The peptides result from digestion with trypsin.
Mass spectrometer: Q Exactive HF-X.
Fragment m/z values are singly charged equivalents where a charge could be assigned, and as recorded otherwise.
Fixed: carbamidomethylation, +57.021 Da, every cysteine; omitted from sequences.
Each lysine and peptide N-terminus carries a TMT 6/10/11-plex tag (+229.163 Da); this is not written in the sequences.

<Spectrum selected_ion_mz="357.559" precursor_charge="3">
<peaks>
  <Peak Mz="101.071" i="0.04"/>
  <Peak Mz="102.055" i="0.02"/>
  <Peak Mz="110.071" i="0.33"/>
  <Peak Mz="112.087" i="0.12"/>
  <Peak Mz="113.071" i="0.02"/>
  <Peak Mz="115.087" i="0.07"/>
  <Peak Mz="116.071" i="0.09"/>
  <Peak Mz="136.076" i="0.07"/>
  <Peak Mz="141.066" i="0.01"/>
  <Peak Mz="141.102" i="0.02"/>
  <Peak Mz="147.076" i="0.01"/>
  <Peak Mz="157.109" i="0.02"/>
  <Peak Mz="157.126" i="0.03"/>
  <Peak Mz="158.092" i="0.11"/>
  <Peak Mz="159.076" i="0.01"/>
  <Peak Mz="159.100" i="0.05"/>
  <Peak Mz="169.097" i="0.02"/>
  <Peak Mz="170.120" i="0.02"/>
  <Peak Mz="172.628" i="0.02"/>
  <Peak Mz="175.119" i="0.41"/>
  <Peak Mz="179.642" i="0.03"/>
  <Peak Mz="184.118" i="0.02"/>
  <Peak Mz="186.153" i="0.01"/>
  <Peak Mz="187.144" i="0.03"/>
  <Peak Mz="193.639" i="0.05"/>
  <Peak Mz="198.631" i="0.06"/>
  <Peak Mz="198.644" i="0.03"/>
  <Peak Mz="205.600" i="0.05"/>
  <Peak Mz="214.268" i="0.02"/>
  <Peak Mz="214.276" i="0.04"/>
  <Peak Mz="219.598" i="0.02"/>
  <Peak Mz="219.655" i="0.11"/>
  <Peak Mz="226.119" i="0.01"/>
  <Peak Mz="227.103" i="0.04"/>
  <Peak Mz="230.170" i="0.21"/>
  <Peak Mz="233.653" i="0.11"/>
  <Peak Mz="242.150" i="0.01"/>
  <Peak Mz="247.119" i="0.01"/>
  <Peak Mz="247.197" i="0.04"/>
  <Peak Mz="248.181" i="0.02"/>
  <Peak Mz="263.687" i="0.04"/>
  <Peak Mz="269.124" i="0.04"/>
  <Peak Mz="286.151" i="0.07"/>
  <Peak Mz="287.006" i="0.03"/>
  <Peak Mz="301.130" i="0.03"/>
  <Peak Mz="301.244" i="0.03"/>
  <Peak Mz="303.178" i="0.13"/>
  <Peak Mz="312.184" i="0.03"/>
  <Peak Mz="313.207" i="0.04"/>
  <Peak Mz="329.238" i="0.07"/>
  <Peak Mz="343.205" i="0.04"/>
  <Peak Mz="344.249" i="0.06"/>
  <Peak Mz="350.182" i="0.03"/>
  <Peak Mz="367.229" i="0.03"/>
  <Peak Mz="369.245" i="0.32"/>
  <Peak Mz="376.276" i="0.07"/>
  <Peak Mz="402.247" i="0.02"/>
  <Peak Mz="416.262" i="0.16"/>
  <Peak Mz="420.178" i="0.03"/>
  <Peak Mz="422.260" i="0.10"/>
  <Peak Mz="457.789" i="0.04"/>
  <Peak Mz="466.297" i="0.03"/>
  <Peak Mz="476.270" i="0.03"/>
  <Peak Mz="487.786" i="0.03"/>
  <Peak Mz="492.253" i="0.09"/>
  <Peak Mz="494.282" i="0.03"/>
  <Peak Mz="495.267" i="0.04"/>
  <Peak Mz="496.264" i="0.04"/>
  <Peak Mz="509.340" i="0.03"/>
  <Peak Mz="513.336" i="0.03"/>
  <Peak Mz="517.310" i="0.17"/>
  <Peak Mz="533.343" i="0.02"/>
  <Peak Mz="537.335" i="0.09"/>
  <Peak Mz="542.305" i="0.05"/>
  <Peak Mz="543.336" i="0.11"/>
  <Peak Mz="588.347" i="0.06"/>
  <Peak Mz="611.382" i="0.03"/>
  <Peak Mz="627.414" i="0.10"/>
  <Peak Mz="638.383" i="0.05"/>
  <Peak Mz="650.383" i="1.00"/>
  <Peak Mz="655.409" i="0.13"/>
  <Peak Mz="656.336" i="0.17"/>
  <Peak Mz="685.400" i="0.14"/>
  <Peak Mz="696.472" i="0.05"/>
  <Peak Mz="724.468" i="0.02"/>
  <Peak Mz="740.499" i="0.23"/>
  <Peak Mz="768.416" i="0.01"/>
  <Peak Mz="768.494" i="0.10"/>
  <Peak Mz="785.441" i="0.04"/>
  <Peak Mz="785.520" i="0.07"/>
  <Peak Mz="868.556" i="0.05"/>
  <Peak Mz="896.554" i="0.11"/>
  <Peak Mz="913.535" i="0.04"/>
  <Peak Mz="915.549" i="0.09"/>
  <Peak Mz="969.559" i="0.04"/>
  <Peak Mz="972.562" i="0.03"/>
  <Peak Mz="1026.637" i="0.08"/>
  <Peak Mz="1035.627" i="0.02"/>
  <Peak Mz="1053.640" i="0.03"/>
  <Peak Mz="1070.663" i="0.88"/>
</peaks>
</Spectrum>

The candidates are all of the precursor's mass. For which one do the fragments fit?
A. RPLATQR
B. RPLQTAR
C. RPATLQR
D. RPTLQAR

Option C. b and y ions that find a matching peak: 8 for A, 7 for B, 11 for C and 6 for D.

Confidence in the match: 99%
Labelled peaks: 1070.663 precursor; 175.119 y(1); 740.499 a(5); 230.170 tag ion; 517.310 y(4); 416.262 y(3); 685.400 y(6); 303.178 y(2); 655.409 b(4); 112.087 immonium R-NH3; 158.092 y(1)-NH3; 896.554 b(6); 233.653 b(2)-NH3 2+; 627.414 a(4); 768.494 b(5); 537.335 b(3)-NH3; 286.151 y(2)-NH3; 588.347 y(5); 638.383 b(4)-NH3; 193.639 b(1) 2+; 868.556 a(6); 101.071 immonium Q; 343.205 y(6) 2+; 466.297 b(2)-NH3; 157.109 y(1)-H2O